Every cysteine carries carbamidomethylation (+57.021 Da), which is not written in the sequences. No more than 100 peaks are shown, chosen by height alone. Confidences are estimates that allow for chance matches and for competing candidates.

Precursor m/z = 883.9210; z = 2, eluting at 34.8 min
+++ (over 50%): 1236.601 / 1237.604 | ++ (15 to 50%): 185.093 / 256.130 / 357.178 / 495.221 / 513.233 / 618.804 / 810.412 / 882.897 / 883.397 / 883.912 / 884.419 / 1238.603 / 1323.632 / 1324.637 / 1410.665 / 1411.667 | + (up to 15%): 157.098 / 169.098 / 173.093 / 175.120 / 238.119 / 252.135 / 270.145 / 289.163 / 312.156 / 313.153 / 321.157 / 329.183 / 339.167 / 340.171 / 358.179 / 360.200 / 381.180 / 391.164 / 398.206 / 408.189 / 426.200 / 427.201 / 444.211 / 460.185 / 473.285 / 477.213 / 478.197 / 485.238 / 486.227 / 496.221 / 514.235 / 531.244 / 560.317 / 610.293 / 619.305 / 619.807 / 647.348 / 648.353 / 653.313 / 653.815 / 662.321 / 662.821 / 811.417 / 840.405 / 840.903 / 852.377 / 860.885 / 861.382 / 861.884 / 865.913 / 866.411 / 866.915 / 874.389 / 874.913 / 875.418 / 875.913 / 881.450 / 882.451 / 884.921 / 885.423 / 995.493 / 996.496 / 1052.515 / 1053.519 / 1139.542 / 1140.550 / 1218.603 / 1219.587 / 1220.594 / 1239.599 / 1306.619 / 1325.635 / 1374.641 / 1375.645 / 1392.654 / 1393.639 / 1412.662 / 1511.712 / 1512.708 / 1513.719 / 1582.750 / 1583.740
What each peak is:
* 157.098 = a2
* 169.098 = internal-PA
* 173.093 = internal-AT
* 175.120 = y1
* 185.093 = b2
* 238.119 = b3-H2O
* 252.135 = internal-PAT-H2O
* 256.130 = b3
* 270.145 = internal-PAT
* 289.163 = y2
* 329.183 = a4
* 339.167 = b4-H2O
* 340.171 = b4-H2O iso1
* 357.178 = b4
* 358.179 = b4 iso1
* 360.200 = y3
* 426.200 = b5-H2O
* 427.201 = b5-H2O iso1
* 444.211 = b5
* 473.285 = y4
* 513.233 = b6-H2O
* 514.235 = b6-H2O iso1
* 531.244 = b6
* 560.317 = y5
* 618.804 = y12++
* 619.305 = y12++ iso1
* 619.807 = y12++ iso2
* 647.348 = y6
* 648.353 = y6 iso1
* 653.313 = y13-H2O++
* 653.815 = y13-H2O++ iso1
* 662.321 = y13++
* 662.821 = y13++ iso1
* 810.412 = y7
* 811.417 = y7 iso1
* 840.405 = y17++
* 840.903 = y17++ iso1
* 874.913 = parent-H2O++
* 875.418 = parent-H2O++ iso1
* 875.913 = parent-H2O++ iso2
* 881.450 = y8
* 882.451 = y8 iso1
* 995.493 = y9
* 996.496 = y9 iso1
* 1052.515 = y10
* 1053.519 = y10 iso1
* 1139.542 = y11
* 1140.550 = y11 iso1
* 1236.601 = y12
* 1237.604 = y12 iso1
* 1238.603 = y12 iso2
* 1239.599 = y12 iso3
* 1323.632 = y13
* 1324.637 = y13 iso1
* 1325.635 = y13 iso2
* 1392.654 = y14-H2O
* 1393.639 = y14-NH3
* 1410.665 = y14
* 1411.667 = y14 iso1
* 1412.662 = y14 iso2
* 1511.712 = y15
* 1512.708 = y15 iso1
* 1513.719 = y15 iso2
* 1582.750 = y16
Peptide candidates:
#1 SPATSSPSGNAYSSLANR: near certain
Elemental formula: C72H115N23O29
Bond coverage: 17 of 17
Protein: Aryl hydrocarbon receptor nuclear translocator 2 (ARNT2, Q9HBZ2)
Location: 618-635
Taxon: Homo sapiens
Neutral mass: 1765.827 Da

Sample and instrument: Sample origin: Homo sapiens. Fragmentation by HCD.